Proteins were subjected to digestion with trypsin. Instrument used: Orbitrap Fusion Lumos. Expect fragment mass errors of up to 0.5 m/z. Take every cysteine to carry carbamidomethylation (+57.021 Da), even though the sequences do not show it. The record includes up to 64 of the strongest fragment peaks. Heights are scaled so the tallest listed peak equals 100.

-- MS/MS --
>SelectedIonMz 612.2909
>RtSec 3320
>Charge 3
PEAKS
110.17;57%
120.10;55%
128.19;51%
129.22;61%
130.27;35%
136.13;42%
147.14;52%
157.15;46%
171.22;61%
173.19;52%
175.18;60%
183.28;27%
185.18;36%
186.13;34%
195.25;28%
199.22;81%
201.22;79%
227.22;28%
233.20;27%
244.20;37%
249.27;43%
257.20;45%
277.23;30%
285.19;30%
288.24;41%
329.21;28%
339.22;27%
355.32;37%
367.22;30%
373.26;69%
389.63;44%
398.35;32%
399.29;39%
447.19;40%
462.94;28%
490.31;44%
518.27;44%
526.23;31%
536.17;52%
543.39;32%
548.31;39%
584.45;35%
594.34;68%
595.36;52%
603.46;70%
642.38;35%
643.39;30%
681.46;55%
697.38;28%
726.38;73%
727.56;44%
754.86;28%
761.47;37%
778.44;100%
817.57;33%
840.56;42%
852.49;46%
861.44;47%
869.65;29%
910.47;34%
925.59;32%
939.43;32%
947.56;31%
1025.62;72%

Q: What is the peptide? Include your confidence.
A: ISLAGHTDDFPYANGEK
How sure: 0.99

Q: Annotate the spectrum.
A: y1+ = 147.14, y4+ = 447.19, y5+ = 518.27, y6+ = 681.46, y7+ = 778.44, y8+ = 925.59, y12++ = 697.38, y14++ = 761.47, y16++ = 861.44, b2+ = 201.22, b8++ = 398.35, b9+ = 910.47, b2-H2O+ = 183.28, b4-H2O+ = 367.22, a2+ = 173.19, Imm-H = 110.17, Imm-F = 120.10, Imm-Y = 136.13